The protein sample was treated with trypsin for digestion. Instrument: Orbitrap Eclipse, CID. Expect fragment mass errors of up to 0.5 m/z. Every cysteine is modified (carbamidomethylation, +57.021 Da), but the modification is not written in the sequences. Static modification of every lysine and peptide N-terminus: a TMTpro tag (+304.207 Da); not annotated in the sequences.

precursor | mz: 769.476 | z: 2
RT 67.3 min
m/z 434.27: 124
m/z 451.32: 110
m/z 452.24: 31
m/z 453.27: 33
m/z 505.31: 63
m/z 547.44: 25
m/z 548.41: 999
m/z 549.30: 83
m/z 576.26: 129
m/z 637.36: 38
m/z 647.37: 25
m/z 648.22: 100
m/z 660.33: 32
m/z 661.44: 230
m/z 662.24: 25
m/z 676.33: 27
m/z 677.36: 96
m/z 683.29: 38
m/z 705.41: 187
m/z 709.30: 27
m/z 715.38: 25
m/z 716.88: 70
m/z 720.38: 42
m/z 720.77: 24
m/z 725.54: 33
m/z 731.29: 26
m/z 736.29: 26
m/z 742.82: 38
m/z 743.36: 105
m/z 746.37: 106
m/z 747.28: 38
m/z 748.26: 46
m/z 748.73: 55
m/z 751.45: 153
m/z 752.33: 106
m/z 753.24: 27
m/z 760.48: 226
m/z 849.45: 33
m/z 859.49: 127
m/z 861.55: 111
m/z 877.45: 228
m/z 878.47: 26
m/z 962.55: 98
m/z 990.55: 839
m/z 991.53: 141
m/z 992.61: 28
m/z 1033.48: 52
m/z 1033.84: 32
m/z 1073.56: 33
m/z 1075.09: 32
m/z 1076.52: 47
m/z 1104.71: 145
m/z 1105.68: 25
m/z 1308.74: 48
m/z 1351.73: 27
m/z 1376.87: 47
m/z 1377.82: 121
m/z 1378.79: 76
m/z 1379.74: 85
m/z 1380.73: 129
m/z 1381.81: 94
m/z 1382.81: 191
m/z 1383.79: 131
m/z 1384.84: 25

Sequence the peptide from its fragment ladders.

With m/z 769.476 and charge 2+, the precursor has a neutral mass of 1536.937 Da.

From the C-terminus, the y series, with water plus one proton (19.018) as its origin:
y1 451.32: +432.30 = K(+304.21)
y3 661.44: +210.12 = possibly L/I + P
y5 861.55: +200.11 = possibly A + E, or L/I + S, or T + V
y6 962.55: +101.00 = T
y8 1104.71: +142.16 = a mass that would fit A + A
End of the y ladder to MH+: 433.23 = E with the terminal +304.21

The b series goes from the N-terminus, and its starting value is a proton (1.007):
b1 434.27: +433.26 = E with the terminal +304.21
b2 505.31: +71.04 = A
b3 576.26: +70.95 = A
b4 677.36: +101.10 = T
b6 877.45: +200.09 = possibly A + E, or L/I + S, or T + V
b7 990.55: +113.10 = L/I
The gap from the last b ion to the whole peptide (MH+, less water) is 529.38, which corresponds to possibly K(+304.21) + P

b 990.55 plus y 451.32 differs from the neutral mass plus two protons by 97.08 = P

From these steps alone: EAAT(200.09 Da)LPK. Leu and Ile weigh the same, so both are written L.

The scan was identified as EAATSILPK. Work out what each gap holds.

200.09 = SI (calculated 200.116)
Calculated mass 1536.937 Da; observed 1536.937 Da.

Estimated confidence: 99%
Annotated peaks:
548.41	y2 or a3
990.55	b7
661.44	y3
877.45	b6
760.48	precursor-H2O++
1104.71	y8
991.53	b7 iso1
576.26	b3
859.49	b6-H2O
434.27	b1
861.55	y5
451.32	y1
746.37	b5-H2O
962.55	y6
677.36	b4
505.31	b2
747.28	b5-H2O iso1
849.45	a6
452.24	y1 iso1
878.47	b6 iso1
1105.68	y8 iso1